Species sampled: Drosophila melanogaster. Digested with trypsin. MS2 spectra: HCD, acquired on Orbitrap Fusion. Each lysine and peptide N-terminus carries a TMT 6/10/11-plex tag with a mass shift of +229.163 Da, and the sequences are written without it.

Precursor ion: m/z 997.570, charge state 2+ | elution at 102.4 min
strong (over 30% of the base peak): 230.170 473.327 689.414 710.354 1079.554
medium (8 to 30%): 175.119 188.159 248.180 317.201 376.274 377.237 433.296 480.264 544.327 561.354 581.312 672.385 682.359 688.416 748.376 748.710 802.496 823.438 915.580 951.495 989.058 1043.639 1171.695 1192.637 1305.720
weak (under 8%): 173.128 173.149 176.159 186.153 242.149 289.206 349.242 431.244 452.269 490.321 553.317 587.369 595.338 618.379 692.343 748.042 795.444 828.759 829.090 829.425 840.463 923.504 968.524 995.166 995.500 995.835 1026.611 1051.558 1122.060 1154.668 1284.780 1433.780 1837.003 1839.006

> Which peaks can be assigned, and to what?
y1 = 376.27 | y2 = 433.30 | y3 = 561.35 | y4 = 689.41 | y5 = 802.50 | y6 = 915.58 | y7 = 1043.64 | y8 = 1171.70 | y9 = 1284.78 | b1 = 317.20 | b2 = 480.26 | b3 = 581.31 | b4 = 710.35 | b5 = 823.44 | b6 = 951.50 | b7 = 1079.55 | b8 = 1192.64 | b9 = 1305.72 | b10 = 1433.78 | y3-NH3 = 544.33 | y4-NH3 = 672.39 | y7-NH3 = 1026.61 | y8-NH3 = 1154.67 | b4-H2O = 692.34 | a1 = 289.21 | a2 = 452.27 | a3 = 553.32 | a4 = 682.36 | a5 = 795.44 | a6 = 923.50 | a7 = 1051.56 | parent-NH3^2 = 989.06 | internal-IQ = 242.15 | whole tag = 230.17

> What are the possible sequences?
SYTEIQQLLQQGK (firm, 99%)

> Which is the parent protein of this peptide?
GTPase-activating protein skywalker (sky, Q9VIH7), residues 58 to 70.

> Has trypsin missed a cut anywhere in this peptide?
No, none.

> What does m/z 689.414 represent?
The signal at m/z 689.414 corresponds to y4, namely the last 4 residues (QQGK), charge 1+.

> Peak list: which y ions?
y1, y2, y3, y4, y5, y6, y7, y8 and y9.